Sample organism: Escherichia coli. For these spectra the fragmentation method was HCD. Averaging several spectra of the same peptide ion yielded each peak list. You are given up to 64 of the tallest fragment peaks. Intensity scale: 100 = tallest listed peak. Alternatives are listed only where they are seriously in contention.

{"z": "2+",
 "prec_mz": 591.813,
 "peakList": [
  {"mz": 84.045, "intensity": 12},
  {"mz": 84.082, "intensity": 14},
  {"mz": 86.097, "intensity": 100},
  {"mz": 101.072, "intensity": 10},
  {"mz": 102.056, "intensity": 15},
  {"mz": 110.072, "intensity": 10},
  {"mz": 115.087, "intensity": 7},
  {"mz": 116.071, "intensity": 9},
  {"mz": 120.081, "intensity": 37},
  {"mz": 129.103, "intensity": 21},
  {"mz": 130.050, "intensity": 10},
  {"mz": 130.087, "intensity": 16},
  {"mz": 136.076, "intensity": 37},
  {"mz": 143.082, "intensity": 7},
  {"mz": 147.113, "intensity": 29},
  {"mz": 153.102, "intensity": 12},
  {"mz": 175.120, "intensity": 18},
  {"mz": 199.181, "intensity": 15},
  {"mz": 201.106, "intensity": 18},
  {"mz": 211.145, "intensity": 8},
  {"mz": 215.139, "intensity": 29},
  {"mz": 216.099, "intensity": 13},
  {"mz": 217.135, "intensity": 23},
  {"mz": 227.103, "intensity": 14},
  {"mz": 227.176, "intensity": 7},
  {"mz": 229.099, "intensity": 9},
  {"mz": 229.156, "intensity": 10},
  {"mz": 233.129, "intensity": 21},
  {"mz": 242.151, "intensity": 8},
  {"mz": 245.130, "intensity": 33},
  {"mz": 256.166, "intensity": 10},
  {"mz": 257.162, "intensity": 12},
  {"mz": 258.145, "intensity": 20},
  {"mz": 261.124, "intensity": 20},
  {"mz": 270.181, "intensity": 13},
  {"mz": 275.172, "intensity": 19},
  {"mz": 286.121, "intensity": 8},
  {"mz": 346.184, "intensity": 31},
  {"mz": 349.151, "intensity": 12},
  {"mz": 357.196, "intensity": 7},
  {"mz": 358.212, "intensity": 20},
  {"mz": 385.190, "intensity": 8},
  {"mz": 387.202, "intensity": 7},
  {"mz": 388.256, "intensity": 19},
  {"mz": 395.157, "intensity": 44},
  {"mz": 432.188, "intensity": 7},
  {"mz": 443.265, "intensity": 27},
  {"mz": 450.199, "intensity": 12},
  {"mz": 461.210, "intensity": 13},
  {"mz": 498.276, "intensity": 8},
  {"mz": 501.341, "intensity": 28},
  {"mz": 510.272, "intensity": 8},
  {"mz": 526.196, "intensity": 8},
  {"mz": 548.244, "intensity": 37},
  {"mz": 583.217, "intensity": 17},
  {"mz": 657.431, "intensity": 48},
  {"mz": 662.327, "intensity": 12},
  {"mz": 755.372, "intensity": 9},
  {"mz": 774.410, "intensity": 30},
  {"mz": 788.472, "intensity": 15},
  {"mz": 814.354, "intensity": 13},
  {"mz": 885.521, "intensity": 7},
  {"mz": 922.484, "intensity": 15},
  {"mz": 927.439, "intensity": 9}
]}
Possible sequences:
1. E[Glu->pyro-Glu]GEPMGVIIQK - firm
Matched intensity: 45%
Bond coverage: 8 of 10
From protein: Arginine--tRNA ligase (argS, P11875)
Residues whose order the peaks leave open: E1-E3
Peaks accounted for: 147.113 = y1; 275.172 = y2; 388.256 = y3; 501.341 = y4; 657.431 = y6; 788.472 = y7; 885.521 = y8; 443.265 = y8(2+); 395.157 = b4; 526.196 = b5; 583.217 = b6; 129.103 = y1-18; 130.087 = y1-17; 257.162 = y2-18; 258.145 = y2-17; 84.045 = a1; 270.181 = GVI internal; 286.121 = PMG internal; 385.190 = PMGV internal; 498.276 = PMGVI internal; 84.082 = K-17 immonium; 86.097 = L/I immonium; 101.072 = Q immonium; 102.056 = E immonium